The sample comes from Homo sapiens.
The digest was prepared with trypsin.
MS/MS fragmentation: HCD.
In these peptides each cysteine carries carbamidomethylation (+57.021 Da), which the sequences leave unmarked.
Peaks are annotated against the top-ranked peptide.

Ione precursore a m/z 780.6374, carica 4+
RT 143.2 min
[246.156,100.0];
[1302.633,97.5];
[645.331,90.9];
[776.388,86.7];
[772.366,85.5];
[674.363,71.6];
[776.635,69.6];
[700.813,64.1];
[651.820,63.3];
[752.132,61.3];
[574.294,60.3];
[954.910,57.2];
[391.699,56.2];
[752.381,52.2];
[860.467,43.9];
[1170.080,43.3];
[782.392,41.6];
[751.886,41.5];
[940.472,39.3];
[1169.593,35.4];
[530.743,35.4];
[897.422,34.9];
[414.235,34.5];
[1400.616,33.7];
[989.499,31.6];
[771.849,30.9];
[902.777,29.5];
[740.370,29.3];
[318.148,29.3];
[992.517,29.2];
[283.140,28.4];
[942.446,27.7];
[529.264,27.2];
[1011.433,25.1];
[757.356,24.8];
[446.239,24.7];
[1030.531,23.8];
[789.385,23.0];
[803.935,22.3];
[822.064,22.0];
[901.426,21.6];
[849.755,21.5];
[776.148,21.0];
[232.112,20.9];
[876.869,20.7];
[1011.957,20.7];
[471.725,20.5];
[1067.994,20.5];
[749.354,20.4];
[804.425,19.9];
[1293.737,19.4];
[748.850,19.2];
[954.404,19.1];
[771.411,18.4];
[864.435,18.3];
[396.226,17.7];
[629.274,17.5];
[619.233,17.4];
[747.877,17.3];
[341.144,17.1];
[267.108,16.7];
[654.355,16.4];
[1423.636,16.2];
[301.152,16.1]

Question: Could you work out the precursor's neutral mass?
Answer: Subtract 1.00728 from the m/z and multiply the result by 4: 3118.520 Da.

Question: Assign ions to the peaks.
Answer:
m/z 246.156: y2
m/z 283.140: b3-H2O
m/z 301.152: b3
m/z 341.144: PQD internal
m/z 391.699: y7++
m/z 396.226: b4-H2O
m/z 414.235: b4
m/z 446.239: y4
m/z 529.264: b5
m/z 530.743: y9++
m/z 574.294: y5
m/z 619.233: PQDYD internal
m/z 645.331: y6
m/z 700.813: y12++
m/z 740.370: y18+++
m/z 748.850: y13-NH3++
m/z 749.354: y13-NH3++ isotope
m/z 751.886: y25++++
m/z 752.132: y25++++ isotope
m/z 752.381: y25++++ 2nd isotope
m/z 757.356: y13++
m/z 776.148: prec-H2O++++
m/z 776.388: prec-NH3++++
m/z 776.635: prec-NH3++++ isotope
m/z 782.392: y7
m/z 803.935: b13++
m/z 860.467: b14++
m/z 864.435: y21+++
m/z 897.422: y8
m/z 901.426: b8
m/z 902.777: y22+++
m/z 940.472: y23+++
m/z 1030.531: b17++
m/z 1169.593: b19++
m/z 1400.616: y12

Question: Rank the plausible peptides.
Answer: DGKLDKDEIRHWILPQDYDHAQAEAR [99%]